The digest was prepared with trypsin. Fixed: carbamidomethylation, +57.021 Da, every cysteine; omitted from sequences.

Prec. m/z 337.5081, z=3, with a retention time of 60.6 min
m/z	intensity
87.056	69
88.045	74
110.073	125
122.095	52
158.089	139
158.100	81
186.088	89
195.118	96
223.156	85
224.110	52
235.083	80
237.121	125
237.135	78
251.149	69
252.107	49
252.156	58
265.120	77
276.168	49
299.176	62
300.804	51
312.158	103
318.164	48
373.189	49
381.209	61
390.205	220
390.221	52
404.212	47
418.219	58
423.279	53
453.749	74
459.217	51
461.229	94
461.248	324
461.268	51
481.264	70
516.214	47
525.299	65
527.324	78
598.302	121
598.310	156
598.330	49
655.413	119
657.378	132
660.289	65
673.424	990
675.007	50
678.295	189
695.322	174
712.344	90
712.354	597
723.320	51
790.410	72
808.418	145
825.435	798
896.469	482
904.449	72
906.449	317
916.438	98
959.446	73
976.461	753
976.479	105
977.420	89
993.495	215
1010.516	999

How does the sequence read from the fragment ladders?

A precursor at m/z 337.5081 with charge 3+ means a neutral mass of 1009.502 Da.

The y series goes from the C-terminus, and its starting value is water plus a proton (19.018):
y2 276.168: +257.150 = perhaps E + K, or R + T (order unknown)
y3 390.205: +114.037 = N
y4 461.248: +71.043 = A
y5 598.302: +137.054 = H
y6 712.344: +114.042 = N
y7 825.435: +113.091 = L/I
y8 896.469: +71.034 = A
Whole peptide (MH+) minus the last y ion: 114.04 = N

b fragments, read from the N-terminus, starting with one proton (1.007):
b2 186.088: +185.081 = perhaps A + N, or G + Q (order unknown)
b3 299.176: +113.088 = L/I

That gives NALNHAN[gap 257.150]; these steps do not settle the rest. L stands for leucine or isoleucine, which have the same mass.

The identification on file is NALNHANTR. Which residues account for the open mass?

TR weighs 257.149, for the gap of 257.150.
Total: 1009.505 Da calculated, 1009.502 Da from the precursor.

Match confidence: 99%
What each peak is: 1010.516 -> prec | 825.435 -> y7 | 896.469 -> y8 | 461.248 -> y4 | 390.205 -> y3 | 695.322 -> y6-17 | 808.418 -> y7-17 | 110.073 -> imm H | 598.302 -> y5 | 712.344 -> y6 | 186.088 -> b2 | 87.056 -> a1 | 299.176 -> b3 | 276.168 -> y2 | 373.189 -> y3-17 | 404.212 -> y7-18^2